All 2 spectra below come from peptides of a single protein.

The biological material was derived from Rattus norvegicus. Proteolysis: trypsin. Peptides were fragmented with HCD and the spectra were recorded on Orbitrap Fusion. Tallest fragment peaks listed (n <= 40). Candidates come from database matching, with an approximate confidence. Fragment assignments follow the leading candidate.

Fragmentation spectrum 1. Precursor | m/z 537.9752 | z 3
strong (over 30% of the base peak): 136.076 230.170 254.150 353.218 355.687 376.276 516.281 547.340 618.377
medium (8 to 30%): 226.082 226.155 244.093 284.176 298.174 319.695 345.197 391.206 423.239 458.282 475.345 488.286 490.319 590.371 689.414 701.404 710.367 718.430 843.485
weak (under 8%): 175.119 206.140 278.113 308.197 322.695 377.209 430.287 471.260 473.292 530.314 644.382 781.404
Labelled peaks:
  355.69 b(4)++
  230.17 whole tag
  376.28 y(1)
  391.21 b(5)++
  298.17 b(3)++
  458.28 b(2)
  475.35 y(2)
  710.37 b(4)
  590.37 y(3)
  345.20 b(1)
  718.43 y(4)
  701.40 y(4)-NH3
  781.40 b(5)
  430.29 a(2)
Likeliest peptide: [TMT6plex]-DLHDAIQDVK[TMT6plex] 0.99

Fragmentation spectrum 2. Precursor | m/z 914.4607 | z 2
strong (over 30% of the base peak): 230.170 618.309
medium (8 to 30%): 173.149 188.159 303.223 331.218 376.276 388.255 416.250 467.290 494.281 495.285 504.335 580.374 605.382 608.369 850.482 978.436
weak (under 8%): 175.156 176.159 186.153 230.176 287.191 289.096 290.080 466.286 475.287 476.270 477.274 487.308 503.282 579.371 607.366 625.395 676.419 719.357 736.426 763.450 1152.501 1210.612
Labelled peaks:
  230.17 whole tag
  618.31 b(3)
  416.25 b(1)
  376.28 y(1)
  978.44 b(7)
  388.26 a(1)
  504.34 y(2)
  605.38 y(3)
  850.48 y(6)
  503.28 b(2)
  719.36 b(4)
  676.42 y(4)
  487.31 y(2)-NH3
  763.45 y(5)
  1152.50 b(9)
  1210.61 y(10)
  475.29 a(2)
Likeliest peptide: [TMT6plex]-WSDTSGDSSATQK[TMT6plex] 0.99

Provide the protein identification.
Spectrin repeat containing nuclear envelope protein 1 (Syne1, A0ABK0LEP2).